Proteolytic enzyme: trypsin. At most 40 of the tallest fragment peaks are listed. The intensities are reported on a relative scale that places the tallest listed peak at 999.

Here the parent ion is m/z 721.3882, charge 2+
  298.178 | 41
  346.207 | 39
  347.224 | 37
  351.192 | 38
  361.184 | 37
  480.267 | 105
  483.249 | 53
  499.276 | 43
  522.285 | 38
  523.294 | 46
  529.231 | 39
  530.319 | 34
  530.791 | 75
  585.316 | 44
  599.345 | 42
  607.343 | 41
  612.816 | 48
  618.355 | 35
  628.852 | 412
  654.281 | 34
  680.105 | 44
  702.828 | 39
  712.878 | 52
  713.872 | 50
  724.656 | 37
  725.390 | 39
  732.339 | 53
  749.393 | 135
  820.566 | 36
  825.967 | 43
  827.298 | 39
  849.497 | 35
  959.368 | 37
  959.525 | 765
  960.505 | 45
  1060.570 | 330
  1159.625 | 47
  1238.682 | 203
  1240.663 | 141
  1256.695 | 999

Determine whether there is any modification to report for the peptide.
None to report.

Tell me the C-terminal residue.
R = arginine.

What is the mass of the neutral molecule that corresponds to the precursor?
Mass (neutral) 1440.762 Da, computed as (m/z − 1.00728) × 2.

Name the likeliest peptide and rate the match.
* GQPVTPLQLFEGR, high, 99%

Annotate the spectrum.
y3 (361.184), y6 (749.393), y8 (959.525), y8^2 (480.267), y9 (1060.570), y9^2 (530.791), y10 (1159.625), y11 (1256.695), y11^2 (628.852), b5 (483.249), y9-NH3^2 (522.285), y11-H2O (1238.682), p-NH3^2 (712.878)

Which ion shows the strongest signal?
m/z 1256.695: y11, the last 11 residues (PVTPLQLFEGR), charge 1+.

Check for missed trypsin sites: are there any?
None present.